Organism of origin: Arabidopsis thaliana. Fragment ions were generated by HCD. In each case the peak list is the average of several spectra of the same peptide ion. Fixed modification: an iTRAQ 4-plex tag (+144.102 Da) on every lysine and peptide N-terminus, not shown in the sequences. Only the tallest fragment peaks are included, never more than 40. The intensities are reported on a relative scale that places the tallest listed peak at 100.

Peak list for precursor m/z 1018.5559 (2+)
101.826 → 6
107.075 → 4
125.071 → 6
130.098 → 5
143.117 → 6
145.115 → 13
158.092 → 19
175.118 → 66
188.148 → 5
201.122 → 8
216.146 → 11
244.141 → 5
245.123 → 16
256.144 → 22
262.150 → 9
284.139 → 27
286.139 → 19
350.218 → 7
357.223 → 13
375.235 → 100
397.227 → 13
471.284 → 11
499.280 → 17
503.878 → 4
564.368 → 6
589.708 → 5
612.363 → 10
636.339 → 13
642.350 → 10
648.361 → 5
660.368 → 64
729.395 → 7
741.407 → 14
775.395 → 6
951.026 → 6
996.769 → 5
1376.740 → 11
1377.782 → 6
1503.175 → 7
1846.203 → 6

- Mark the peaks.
  175.118 -> y1 | 262.150 -> y2 | 375.235 -> y3 | 660.368 -> y6 | 775.395 -> y7 | 648.361 -> y12^2 | 216.146 -> b1 | 499.280 -> b3 | 612.363 -> b4 | 741.407 -> b5 | 1376.740 -> b11 | 158.092 -> y1-NH3 | 244.141 -> y2-H2O | 245.123 -> y2-NH3 | 357.223 -> y3-H2O | 642.350 -> y6-H2O | 188.148 -> a1 | 471.284 -> a3 | 201.122 -> internal-LS | 256.144 -> internal-PW-CO | 284.139 -> internal-PW | 286.139 -> internal-N(deam)GL | 397.227 -> internal-PWL | 636.339 -> internal-PLRGPN(deam)

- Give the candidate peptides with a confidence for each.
  APWLEPLRGPN(deam)GLDLSR (confidence 0.99)

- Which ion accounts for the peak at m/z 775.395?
  Identity of m/z 775.395: y7 - the last 7 residues (NGLDLSR), charge 1+.

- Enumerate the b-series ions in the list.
  b1, b3, b4, b5 and b11.